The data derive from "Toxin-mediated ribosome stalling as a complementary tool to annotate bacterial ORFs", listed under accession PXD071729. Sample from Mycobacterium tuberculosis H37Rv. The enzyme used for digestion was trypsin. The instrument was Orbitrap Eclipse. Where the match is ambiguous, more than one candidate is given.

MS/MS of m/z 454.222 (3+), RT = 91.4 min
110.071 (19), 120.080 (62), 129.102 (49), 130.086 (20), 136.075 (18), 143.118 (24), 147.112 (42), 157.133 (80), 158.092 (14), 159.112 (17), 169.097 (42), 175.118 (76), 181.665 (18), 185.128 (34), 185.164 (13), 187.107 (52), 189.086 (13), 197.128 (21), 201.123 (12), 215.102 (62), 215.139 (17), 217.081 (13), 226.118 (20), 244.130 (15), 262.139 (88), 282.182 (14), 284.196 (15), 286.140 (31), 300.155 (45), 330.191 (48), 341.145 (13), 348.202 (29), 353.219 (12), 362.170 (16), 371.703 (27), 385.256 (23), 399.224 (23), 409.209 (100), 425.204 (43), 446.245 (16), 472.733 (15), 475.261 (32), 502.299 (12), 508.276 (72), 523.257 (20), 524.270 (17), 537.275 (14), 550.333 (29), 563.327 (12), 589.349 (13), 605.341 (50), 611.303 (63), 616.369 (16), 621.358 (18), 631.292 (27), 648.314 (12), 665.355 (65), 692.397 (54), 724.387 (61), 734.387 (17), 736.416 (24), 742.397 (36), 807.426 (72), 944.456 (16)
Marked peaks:
110.071 → imm. H
136.075 → imm. Y
158.092 → y1-NH3
159.112 → a2
169.097 → b2-H2O
175.118 → y1
187.107 → b2
371.703 → y6++
385.256 → y3
472.733 → y8++
523.257 → y9++
605.341 → y5
631.292 → y11++
742.397 → y6
944.456 → y8
Top candidate: VSETSDHGYPIR (0.99)
Theoretical neutral mass: 1359.6419 Da
Bond coverage: 8 of 11
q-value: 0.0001
Protein: Type 1 encapsulin shell protein (enc, I6WZG6)
Location: 181-192
Species: Mycobacterium tuberculosis
Precursor neutral mass: 1359.644 Da
Order not shown by the fragments: S5-D6, G8-Y9, P10-I11
Another precursor seems to contribute: VDAIVFDK, 2+, precursor 453.75. Ions: y1 147.112, b2 215.102, y2 262.139, b3 286.140, b4 399.224, y3 409.209, y4 508.276, y5 621.358, y6 692.397, y7 807.426